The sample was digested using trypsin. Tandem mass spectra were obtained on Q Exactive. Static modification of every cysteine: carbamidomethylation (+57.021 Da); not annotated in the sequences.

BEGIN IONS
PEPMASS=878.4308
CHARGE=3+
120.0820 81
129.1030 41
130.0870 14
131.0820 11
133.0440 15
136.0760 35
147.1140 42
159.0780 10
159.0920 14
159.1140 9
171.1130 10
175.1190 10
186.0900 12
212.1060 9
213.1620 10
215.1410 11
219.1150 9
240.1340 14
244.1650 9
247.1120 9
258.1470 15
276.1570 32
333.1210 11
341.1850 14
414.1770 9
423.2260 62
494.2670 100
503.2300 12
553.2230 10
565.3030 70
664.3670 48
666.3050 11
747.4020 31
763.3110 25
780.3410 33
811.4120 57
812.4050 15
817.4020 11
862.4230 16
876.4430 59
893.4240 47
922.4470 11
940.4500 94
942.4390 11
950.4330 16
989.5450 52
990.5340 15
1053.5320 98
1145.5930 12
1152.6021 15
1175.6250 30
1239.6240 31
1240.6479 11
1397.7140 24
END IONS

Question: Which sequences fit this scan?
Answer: IGCTAYNLGTGQGTSVLEM(ox)VAAFEK [high, 99%]

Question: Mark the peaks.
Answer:
147.11 y1
276.16 y2
423.23 y3
494.27 y4
565.30 y5
664.37 y6
811.41 y7
940.45 y8
1053.53 y9
1152.60 y10
1239.62 y11
1397.71 y13
171.11 b2
503.23 b5
666.31 b6
780.34 b7
893.42 b8
950.43 b9
129.10 y1-H2O
130.09 y1-NH3
258.15 y2-H2O
922.45 y8-H2O
862.42 y17-NH3(2+)
414.18 b4-H2O
763.31 b7-NH3
131.08 GT-CO internal
159.08 GT internal
186.09 GQ internal
213.16 VL internal
219.12 AF internal
247.11 M(ox)V internal
120.08 immonium F
133.04 immonium C(cam)
136.08 immonium Y

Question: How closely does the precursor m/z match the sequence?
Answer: Calculated m/z: 878.4244; error: +7.3 ppm.